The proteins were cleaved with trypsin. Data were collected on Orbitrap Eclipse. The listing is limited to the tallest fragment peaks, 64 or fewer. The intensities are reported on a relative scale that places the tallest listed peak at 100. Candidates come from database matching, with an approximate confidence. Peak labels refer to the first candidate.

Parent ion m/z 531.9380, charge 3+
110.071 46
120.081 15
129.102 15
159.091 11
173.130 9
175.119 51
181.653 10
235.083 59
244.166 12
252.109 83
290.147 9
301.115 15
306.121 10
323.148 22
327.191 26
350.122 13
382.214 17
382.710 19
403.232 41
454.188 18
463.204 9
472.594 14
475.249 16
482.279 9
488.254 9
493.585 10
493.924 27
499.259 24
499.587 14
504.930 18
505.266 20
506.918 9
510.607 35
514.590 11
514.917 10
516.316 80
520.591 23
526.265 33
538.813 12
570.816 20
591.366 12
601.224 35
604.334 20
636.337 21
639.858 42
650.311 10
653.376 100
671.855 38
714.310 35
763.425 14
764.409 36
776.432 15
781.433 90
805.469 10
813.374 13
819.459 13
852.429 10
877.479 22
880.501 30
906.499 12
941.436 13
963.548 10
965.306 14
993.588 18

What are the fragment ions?
110.071 [imm H], 175.119 [y1], 235.083 [b2-NH3], 252.109 [b2], 290.147 [y2], 301.115 [b5²⁺], 306.121 [b3-NH3], 323.148 [b3], 327.191 [y5²⁺], 350.122 [int. AMM[Oxidation]], 382.214 [y6-H2O²⁺], 382.710 [y6-NH3²⁺], 403.232 [y3], 454.188 [b4], 463.204 [int. AMM[Oxidation]L], 488.254 [int. M[Oxidation]LVQ], 493.924 [y12³⁺], 510.607 [parent-CH4SO³⁺], 516.316 [y4], 526.265 [parent-NH3³⁺], 538.813 [y9-CH4SO²⁺], 570.816 [y9²⁺], 601.224 [b5], 604.334 [y10-CH4SO²⁺], 636.337 [y10²⁺], 639.858 [y11-CH4SO²⁺], 650.311 [b6-CH4SO], 653.376 [y5], 671.855 [y11²⁺], 714.310 [b6], 763.425 [y6-H2O], 764.409 [y6-NH3], 781.433 [y6], 813.374 [b7], 880.501 [y7], 941.436 [b8], 993.588 [y8]

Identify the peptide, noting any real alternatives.
NHAMM[Oxidation]LVQHLLDR
Chance of being right: 98%
Not ruled out: n/a